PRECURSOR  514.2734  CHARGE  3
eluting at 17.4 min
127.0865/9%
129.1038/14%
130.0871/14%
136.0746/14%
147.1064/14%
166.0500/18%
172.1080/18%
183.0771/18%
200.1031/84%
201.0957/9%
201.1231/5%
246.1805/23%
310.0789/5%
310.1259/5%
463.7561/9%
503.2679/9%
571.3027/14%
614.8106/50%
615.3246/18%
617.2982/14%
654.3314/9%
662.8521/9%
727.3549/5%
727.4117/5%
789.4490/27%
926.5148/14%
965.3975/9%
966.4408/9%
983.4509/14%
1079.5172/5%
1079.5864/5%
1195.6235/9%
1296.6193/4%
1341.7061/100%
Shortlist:
* AQISTNHGGGSATLVK (very likely)
Mods: none | Error: -1.4 ppm | Cleavages seen: 6 of 15 | Precursor neutral mass: 1539.798 Da
Interpreted peaks: 129.1038 -> y1-H2O+; 130.0871 -> y1-NH3+; 172.1080 -> a2+; 183.0771 -> b2-NH3+; 200.1031 -> b2+; 201.1231 -> internal IS; 246.1805 -> y2+; 463.7561 -> y10++; 571.3027 -> y12++; 614.8106 -> y13++; 662.8521 -> y14-NH3++; 789.4490 -> y9+; 926.5148 -> y10+; 1341.7061 -> y14+

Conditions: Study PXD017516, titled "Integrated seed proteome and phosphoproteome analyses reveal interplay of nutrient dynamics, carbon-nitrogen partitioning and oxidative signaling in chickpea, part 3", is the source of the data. The sample was prepared from Cicer arietinum. Enzyme used for proteolysis: trypsin. Acquisition instrument: TripleTOF 6600.